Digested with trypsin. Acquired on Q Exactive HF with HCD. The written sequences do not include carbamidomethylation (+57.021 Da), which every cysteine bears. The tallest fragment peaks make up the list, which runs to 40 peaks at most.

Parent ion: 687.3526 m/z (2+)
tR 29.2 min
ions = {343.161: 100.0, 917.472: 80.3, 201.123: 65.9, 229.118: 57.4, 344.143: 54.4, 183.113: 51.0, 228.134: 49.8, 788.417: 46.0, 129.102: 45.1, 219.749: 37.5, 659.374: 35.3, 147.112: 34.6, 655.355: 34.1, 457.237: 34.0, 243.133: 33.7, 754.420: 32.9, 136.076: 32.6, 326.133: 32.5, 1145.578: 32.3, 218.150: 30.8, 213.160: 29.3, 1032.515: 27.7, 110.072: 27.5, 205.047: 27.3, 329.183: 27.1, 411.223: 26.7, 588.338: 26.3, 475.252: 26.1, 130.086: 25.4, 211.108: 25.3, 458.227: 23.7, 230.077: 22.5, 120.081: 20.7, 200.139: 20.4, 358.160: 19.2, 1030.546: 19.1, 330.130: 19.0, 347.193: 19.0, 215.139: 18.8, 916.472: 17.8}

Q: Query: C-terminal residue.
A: Arginine, symbol R.

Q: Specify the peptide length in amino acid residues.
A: Residues: 11.

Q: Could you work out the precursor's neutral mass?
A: Applying (m/z − 1.00728) × 2 yields 1372.691 Da.

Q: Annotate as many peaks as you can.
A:
655.36 → y5
754.42 → y6 +V
917.47 → y7 +Y
1032.52 → y8 +D
1145.58 → y9 +L
229.12 → b2 +LD
457.24 → b4 +LD
211.11 → b2-18
201.12 → a2
344.14 → internal-DLD
110.07 → immonium H
136.08 → immonium Y

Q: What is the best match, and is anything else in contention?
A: LDLDYVTEHIR
P(correct): 90%
Lower-ranked matches: -

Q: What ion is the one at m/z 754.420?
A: m/z 754.420 is assigned as y6, that is, the last 6 residues (VTEHIR), charge 1+.